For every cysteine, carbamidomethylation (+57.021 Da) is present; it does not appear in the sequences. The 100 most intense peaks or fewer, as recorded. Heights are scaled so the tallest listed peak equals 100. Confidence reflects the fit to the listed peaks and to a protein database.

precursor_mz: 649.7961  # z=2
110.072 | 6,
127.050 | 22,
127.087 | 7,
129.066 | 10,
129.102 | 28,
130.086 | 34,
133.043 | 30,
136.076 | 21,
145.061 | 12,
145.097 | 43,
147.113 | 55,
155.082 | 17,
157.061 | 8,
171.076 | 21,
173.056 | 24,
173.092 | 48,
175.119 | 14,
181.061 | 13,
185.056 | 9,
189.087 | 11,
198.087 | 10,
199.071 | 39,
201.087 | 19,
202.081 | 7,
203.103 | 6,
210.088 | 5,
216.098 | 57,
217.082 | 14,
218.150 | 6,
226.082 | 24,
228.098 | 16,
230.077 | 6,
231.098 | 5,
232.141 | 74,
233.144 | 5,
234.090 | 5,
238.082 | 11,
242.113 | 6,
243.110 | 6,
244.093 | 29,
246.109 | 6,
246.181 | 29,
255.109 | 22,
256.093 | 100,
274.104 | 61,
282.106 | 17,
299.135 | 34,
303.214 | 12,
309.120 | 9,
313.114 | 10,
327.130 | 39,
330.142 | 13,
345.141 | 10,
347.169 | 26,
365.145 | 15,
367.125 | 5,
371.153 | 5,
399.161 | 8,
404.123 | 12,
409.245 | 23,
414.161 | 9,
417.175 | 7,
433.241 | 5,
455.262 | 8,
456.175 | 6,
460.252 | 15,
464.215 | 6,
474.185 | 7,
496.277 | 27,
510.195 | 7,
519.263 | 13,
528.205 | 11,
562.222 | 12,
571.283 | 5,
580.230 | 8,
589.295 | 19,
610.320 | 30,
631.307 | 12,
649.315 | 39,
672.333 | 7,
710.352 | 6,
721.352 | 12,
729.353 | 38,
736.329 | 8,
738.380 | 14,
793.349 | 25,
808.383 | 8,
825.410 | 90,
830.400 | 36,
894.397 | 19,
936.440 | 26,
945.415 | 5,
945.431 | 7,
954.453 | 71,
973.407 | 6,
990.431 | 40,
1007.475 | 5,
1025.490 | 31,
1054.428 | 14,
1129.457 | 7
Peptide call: GDTAESQNSYVK
Reliability: almost certain
Other possibilities: nothing close
Modifications: none
Elemental formula: C53H83N15O23
Explained intensity: 41%
Bonds covered: 10 of 11
Observed mass: 1297.578 Da
Order taken from the database: G1-D2
Annotation: b3-H2O 256.093; y7 825.410; y8 954.453; b3 274.104; y1 147.113; b4-H2O 327.130; y1-NH3 130.086; y9 1025.490; y5 610.320; y2 246.181; y1-H2O 129.102; y4 496.277; y8-H2O 936.440; b2 173.056; y3 409.245; imm(Y) 136.076; internal NSY 365.145; y6 738.380; internal SQN 330.142; a2 145.061; y6-NH3 721.352; b4 345.141; y7-NH3 808.383; internal SQNS 417.175; b5 474.185; b5-H2O 456.175; a3 246.109; internal NSYV 464.215; y9-H2O 1007.475

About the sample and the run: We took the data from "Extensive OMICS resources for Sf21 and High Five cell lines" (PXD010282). Organisms in this study: Spodoptera frugiperda and Trichoplusia ni. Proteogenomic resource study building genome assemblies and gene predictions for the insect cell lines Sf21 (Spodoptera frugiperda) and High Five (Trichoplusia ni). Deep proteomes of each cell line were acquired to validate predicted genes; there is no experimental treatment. Experimental condition: strain: Sf21; material: cells; extract: tryptic peptides, high pH reversed-phase prefractionated; method: MaxQuant Andromeda peak list, HCD FTMS. For digestion, trypsin was used. Multiply charged fragments may be listed at their singly charged m/z, since the data were charge-deconvoluted.